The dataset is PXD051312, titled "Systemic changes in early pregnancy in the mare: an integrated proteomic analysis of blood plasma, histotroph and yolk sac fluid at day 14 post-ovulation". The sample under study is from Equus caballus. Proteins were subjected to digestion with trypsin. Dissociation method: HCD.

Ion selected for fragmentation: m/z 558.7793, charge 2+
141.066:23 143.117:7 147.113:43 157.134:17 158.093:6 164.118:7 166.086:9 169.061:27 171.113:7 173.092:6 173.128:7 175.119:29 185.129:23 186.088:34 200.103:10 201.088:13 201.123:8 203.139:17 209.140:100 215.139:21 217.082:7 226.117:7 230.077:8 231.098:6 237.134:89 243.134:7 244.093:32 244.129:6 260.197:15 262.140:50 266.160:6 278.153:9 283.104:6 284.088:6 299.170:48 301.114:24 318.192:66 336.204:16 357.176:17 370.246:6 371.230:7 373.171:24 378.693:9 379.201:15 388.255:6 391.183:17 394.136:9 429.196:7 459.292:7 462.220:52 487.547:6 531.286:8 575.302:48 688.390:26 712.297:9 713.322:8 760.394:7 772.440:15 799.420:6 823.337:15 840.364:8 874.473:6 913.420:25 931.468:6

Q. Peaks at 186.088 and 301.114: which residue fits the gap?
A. Gap of 115.026 observed, consistent with residue mass 115.027 for aspartate (D).

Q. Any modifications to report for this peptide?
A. Negative.

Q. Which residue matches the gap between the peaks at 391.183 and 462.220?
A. The observed gap, 71.037, agrees with the residue mass of alanine (A), 71.037.

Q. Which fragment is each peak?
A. y1 +K = 147.113, y2 +D = 262.140, y3 +E = 391.183, y4 +A = 462.220, y5 +L = 575.302, y6 +I = 688.390, y8 +DQ = 931.468, b2 +AN = 186.088, b3 +D = 301.114, y2-H2O = 244.129, y3-H2O = 373.171, y7-NH3 = 799.420, b2-NH3 = 169.061, b3-H2O = 283.104, b3-NH3 = 284.088, a2 = 158.093, DQI internal = 357.176, LAED internal = 429.196

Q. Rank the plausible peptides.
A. ANDQILAEDK
Conf.: 99%
Alternatives: n/a